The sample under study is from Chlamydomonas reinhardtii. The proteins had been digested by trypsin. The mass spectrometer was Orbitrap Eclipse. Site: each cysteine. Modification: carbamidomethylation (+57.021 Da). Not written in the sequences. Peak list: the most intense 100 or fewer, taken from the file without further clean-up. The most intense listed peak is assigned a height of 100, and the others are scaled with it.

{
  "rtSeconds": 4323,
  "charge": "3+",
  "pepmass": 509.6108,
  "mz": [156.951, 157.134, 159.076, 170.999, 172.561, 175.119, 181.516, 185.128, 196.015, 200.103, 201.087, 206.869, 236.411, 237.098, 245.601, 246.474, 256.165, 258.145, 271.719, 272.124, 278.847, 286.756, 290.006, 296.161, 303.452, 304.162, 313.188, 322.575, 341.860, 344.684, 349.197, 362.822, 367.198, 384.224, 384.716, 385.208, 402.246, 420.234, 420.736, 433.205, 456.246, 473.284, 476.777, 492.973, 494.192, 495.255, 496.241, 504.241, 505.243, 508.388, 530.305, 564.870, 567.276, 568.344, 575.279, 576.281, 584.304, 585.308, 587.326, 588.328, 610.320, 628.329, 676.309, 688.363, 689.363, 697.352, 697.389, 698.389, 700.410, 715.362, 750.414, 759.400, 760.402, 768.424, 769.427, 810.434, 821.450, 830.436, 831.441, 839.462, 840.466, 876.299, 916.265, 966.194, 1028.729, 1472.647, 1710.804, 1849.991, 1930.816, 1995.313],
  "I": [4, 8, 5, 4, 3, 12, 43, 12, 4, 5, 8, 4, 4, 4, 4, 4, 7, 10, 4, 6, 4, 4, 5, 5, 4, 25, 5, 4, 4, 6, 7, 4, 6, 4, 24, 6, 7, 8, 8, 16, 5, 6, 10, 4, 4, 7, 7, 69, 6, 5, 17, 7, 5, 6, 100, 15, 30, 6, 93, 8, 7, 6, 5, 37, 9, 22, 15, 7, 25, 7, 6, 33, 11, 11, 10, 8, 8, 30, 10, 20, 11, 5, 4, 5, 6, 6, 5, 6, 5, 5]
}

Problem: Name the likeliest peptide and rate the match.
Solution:
1. QALAEAIAALAAEER (confidence 99%)

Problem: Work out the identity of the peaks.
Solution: 175.119 -> y1 +R; 304.162 -> y2 +E; 433.205 -> y3 +E; 504.241 -> y4 +A; 575.279 -> y5 +A; 688.363 -> y6 +L; 344.684 -> y6++; 759.400 -> y7 +A; 830.436 -> y8 +A; 200.103 -> b2 +QA; 313.188 -> b3 +L; 384.224 -> b4 +A; 584.304 -> b6 +EA; 697.389 -> b7 +I; 768.424 -> b8 +A; 839.462 -> b9 +A; 296.161 -> b3-NH3; 367.198 -> b4-NH3; 495.255 -> b5-H2O; 496.241 -> b5-NH3; 567.276 -> b6-NH3; 750.414 -> b8-H2O; 821.450 -> b9-H2O; 157.134 -> int AL-CO; 185.128 -> int AL; 201.087 -> int AE; 256.165 -> int ALA; 272.124 -> int AEA; 385.208 -> int ALAE; 505.243 -> y4 isotope; 576.281 -> y5 isotope; 585.308 -> b6 isotope; 689.363 -> y6 isotope; 698.389 -> b7 isotope; 760.402 -> y7 isotope; 769.427 -> b8 isotope; 831.441 -> y8 isotope; 840.466 -> b9 isotope
Probably co-isolated: SAVAEGLSLLGGALNR [z=3] - 159.076 -> b2; 258.145 -> b3; 402.246 -> y3; 473.284 -> y4; 530.305 -> y5; 587.326 -> y6; 628.329 -> b7; 700.410 -> y7; 715.362 -> b8